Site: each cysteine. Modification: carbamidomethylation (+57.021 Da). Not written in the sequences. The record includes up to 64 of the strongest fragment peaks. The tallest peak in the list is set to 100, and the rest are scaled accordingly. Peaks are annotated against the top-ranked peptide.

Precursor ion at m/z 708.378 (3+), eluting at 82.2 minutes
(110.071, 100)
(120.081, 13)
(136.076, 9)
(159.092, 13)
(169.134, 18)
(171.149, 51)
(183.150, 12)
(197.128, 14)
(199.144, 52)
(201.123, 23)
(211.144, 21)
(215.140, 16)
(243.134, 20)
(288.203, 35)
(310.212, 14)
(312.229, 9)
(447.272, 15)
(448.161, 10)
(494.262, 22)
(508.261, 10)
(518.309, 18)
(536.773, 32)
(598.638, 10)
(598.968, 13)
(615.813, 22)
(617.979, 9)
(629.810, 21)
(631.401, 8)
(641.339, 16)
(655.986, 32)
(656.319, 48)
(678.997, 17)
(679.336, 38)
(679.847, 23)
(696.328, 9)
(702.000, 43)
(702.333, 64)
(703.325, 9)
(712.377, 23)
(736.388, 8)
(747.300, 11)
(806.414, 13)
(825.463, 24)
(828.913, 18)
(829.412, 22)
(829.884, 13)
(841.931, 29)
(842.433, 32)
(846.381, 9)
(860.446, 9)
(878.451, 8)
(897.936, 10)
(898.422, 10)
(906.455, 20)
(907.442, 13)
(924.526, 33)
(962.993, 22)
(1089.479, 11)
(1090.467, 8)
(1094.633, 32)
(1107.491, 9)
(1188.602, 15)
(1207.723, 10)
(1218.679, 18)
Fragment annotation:
y2 288.203
y5 641.339
y6 712.377
y7 825.463
y8 924.526
y10 1094.633
y11 1207.723
y14++ 806.414
y15++ 841.931
y16++ 906.455
y17++ 962.993
b2 199.144
b3 312.229
y16-NH3++ 897.936
a2 171.149
immonium H 110.071
y15++ M+1 842.433
Leading candidate: VVIEACDELGIVLAHTDLR
Estimated probability: 99%
PTMs: only the fixed ones | Theoretical neutral mass: 2122.1092 Da | Backbone bonds with an ion: 11 of 18 | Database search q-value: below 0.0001 | Source protein: Bifunctional purine biosynthesis protein ATIC (Atic, Q9CWJ9) | Position in protein: 570-588 | Organism: Mus musculus | Precursor neutral mass: 2122.112 Da | Order not shown by the fragments: C6-E8, G10-I11, H15-D17, L18-R19

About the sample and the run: The material is from Mus musculus. Nuclear/cytoplasmic protein kit extraction, sonication, acetone precipitation, trypsin digestion, DTT/IAA; nanoLC (EASY-nLC 1200, 25 cm C18, 90 min gradient) on Orbitrap Exploris 480 with FAIMS (-45/-65 V), DDA top-25 HCD. The sample: material: primary myoblasts; genotype: floxed control (Tnf flox); time: 2 days differentiation; extract: cytoplasmic protein fraction. Enzyme used for proteolysis: trypsin. Acquisition details: instrument Orbitrap Exploris 480, fragmentation HCD.